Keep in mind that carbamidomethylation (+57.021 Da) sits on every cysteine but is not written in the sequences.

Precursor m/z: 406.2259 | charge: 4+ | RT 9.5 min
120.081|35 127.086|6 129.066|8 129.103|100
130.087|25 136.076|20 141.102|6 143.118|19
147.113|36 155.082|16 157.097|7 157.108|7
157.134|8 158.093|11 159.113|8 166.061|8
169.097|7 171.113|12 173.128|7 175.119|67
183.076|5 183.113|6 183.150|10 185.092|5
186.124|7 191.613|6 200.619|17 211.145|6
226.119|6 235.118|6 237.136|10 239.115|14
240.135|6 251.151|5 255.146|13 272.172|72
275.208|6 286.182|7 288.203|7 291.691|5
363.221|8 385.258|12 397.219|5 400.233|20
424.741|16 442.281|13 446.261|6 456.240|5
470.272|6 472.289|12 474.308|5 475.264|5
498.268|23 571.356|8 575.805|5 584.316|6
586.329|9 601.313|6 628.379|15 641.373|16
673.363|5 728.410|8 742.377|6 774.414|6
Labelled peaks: 175.119 y1 +R; 272.172 y2 +P; 385.258 y3 +L; 472.289 y4 +S; 586.329 y5 +N; 673.363 y6 +S; 774.414 y7 +T; 456.240 y8^2 +H; 400.233 b3 +RKD; 200.619 b3^2; 424.741 b7^2; 475.264 b8^2 +T; 575.805 b10^2 +SN; 157.108 y1-H2O; 158.093 y1-NH3; 255.146 y2-NH3; 191.613 b3-H2O^2
Sequence: RKDPLTHTSNSLPR
Confidence: 0.99
Not ruled out: none in contention
Theoretical neutral mass: 1620.8696 Da
Error: +3.0 ppm
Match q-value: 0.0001
Protein match: Spastin (SPAST, Q9UBP0)
Species: Homo sapiens

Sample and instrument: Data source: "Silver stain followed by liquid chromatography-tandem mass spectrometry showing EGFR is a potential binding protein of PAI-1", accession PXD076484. organism=Homo sapiens. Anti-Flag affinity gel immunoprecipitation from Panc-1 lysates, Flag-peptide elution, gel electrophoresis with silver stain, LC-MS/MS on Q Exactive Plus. Conditions of this sample: strain: Panc-1; material: pancreatic ductal adenocarcinoma cells; treatment: pull-down with bait Flag-PAI-1; extract: anti-Flag immunoprecipitate. The proteins were cleaved with trypsin. Acquisition details: instrument Q Exactive Plus, fragmentation HCD.